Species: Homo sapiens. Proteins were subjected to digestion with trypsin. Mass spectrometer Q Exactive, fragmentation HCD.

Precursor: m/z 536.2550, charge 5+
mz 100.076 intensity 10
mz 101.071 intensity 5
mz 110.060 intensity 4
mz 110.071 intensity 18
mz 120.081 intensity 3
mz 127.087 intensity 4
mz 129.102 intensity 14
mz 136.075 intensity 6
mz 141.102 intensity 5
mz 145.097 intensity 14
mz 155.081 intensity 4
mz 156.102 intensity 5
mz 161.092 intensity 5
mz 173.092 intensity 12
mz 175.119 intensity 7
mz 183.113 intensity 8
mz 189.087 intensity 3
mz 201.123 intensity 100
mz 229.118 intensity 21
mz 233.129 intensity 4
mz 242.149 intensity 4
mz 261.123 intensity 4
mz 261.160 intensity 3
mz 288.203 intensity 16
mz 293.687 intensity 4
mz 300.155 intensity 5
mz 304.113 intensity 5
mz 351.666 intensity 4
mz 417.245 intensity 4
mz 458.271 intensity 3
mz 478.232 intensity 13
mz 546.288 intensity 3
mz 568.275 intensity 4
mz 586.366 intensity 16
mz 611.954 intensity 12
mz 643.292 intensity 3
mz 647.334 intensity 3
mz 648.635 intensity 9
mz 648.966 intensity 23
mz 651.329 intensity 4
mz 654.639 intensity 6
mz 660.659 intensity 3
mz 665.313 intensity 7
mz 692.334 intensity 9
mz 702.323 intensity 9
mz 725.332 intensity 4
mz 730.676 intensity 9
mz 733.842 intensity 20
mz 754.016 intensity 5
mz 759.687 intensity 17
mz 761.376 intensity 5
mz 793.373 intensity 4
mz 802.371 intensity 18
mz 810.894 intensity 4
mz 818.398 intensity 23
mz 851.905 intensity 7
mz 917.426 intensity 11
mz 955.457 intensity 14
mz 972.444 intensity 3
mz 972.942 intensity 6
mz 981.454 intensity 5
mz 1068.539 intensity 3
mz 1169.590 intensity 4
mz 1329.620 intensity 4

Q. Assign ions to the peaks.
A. a2 = 201.123 | y7 = 818.398 | b2 = 229.118 | y12(2+) = 733.842 | immonium H = 110.071 | y13(2+) = 802.371 | y19(3+) = 759.687 | y2 = 288.203 | internal AT-CO = 145.097 | y8 = 955.457 | y8(2+) = 478.232 | y15(3+) = 611.954 | internal AT = 173.092 | y15(2+) = 917.426 | y18(3+) = 730.676 | y17(3+) = 692.334 | y11(2+) = 665.313 | y14(2+) = 851.905 | y1 = 175.119 | y16(3+) = 654.639 | y16-NH3(2+) = 972.942 | internal TS-CO = 161.092 | y16(2+) = 981.454 | y6 = 761.376 | internal TSD = 304.113 | b3 = 300.155 | immonium Q = 101.071 | y12-NH3(2+) = 725.332 | y14(3+) = 568.275 | y3 = 417.245 | y11 = 1329.620 | y10 = 1169.590 | internal IQ = 242.149 | internal AT-H2O = 155.081 | y20(3+) = 793.373 | y16-H2O(2+) = 972.444 | internal TS = 189.087 | y4 = 546.288 | y5 = 647.334 | y9 = 1068.539

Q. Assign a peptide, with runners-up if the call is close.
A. DLATSDIQMVHHC(cam)TIHGNTEELR
Confidence in the match: almost certain, 99%

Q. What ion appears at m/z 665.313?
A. Ion: y11(2+). m/z: 665.313. Corresponds to the last 11 residues (CTIHGNTEELR), charge 2+.